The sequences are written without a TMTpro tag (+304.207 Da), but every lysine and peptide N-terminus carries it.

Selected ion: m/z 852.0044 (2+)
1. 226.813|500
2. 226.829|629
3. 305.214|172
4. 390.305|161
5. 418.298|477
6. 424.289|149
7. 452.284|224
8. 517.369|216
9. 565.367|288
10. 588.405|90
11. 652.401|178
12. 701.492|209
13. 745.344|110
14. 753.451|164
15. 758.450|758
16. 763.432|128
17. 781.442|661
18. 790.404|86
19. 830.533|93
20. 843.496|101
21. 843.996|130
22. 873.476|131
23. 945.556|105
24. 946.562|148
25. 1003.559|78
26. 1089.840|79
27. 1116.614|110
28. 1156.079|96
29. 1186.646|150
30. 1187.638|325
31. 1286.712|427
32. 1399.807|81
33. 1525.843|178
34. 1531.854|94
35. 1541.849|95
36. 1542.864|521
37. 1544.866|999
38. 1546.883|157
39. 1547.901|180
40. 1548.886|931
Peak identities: 758.450 (y7); 873.476 (y8 +D); 1186.646 (y11 +ALE); 418.298 (b1 +L); 517.369 (b2 +V); 588.405 (b3 +A); 701.492 (b4 +L); 830.533 (b5 +E); 945.556 (b6 +D); 390.305 (a1); 843.496 (precursor-NH3²⁺); 305.214 (whole tag); 843.996 (precursor-NH3²⁺ iso1)
ID: LVALEDGVSLLNR, near certain, 99%
Modifications: only the fixed ones
Molecular formula: C69[13C]7H132N18[15N]2O23
Monoisotopic mass: 1701.9950 Da
Mass error: -0.4 ppm
Bond coverage: 6 of 12
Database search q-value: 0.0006
Observed mass: 1701.994 Da
Residues whose order the peaks leave open: G7-R13

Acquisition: The proteins were cleaved with trypsin. Recorded on Orbitrap Fusion Lumos.